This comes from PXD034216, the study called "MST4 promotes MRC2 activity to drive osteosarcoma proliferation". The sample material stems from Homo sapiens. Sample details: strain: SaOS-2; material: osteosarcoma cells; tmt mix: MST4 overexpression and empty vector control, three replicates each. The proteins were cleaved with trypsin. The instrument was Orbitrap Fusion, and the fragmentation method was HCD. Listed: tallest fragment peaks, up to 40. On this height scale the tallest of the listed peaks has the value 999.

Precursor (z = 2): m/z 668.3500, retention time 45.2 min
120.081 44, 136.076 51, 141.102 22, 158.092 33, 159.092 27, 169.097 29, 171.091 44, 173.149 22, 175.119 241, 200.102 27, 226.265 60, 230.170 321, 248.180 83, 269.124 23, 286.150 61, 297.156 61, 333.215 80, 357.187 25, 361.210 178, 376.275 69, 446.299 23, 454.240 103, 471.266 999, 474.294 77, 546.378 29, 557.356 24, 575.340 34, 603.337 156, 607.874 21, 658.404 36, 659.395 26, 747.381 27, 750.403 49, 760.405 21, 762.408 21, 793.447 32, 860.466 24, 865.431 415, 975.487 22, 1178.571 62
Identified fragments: 175.119 (y1), 471.266 (y4), 975.487 (y8), 361.210 (b1), 474.294 (b2), 603.337 (b3), 750.403 (b4), 865.431 (b5), 158.092 (y1-NH3), 286.150 (y2-NH3), 357.187 (y3-NH3), 454.240 (y4-NH3), 333.215 (a1), 446.299 (a2), 575.340 (a3), 141.102 (internal-PA-CO), 169.097 (internal-PA), 200.102 (internal-AQ), 297.156 (internal-PAQ), 120.081 (imm(F)), 230.170 (tag ion)
Peptide: [TMT6plex]-MLEFDPAQR
ID confidence: 0.99
Calculated monoisotopic mass: 1334.6856 Da
Intensity explained: 81%
Cleavages seen: 6 of 8
Neutral mass: 1334.685 Da
Residues whose order the peaks leave open: P6-Q8